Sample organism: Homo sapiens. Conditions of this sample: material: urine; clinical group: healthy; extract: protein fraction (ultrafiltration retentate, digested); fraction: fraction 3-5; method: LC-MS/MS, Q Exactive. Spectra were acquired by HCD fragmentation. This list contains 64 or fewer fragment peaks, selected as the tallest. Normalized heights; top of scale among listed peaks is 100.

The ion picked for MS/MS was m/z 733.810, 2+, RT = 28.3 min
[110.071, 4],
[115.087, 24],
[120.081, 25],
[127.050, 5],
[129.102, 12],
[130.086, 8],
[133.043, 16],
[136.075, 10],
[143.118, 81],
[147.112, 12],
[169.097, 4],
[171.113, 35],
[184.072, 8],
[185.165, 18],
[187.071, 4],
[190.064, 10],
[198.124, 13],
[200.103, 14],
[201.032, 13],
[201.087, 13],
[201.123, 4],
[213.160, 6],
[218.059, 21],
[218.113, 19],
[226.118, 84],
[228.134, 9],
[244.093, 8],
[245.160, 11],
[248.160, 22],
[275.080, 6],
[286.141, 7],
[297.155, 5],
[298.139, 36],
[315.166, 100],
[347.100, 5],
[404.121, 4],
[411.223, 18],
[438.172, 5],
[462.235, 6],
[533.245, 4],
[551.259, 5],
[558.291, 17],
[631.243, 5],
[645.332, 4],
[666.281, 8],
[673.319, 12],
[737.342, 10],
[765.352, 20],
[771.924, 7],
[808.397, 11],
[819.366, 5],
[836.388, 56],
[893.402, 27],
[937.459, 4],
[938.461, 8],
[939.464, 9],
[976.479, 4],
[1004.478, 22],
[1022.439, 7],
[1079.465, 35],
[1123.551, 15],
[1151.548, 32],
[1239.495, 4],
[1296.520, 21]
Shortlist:
  GIGC(cam)GEGYDFYTK (0.90)
Modifications: carbamidomethylation on C4; Molecular formula: C65H91N15O22S; Calculated mass: 1465.6184 Da; Share of listed intensity explained: 43%; Taxon: Homo sapiens; Stretches of unproven order: G1-I2
Explained peaks: 147.112 [y1], 248.160 [y2], 411.223 [y3], 558.291 [y4], 673.319 [y5], 836.388 [y6], 893.402 [y7], 1022.439 [y8], 1079.465 [y9], 1239.495 [y10], 1296.520 [y11], 171.113 [b2], 228.134 [b3], 631.243 [b7], 129.102 [y1-H2O], 130.086 [y1-NH3], 143.118 [a2], 244.093 [internal GEG], 275.080 [internal GC(cam)G], 347.100 [internal C(cam)GE], 404.121 [internal GC(cam)GE], 120.081 [imm. F], 133.043 [imm. C(cam)], 136.075 [imm. Y]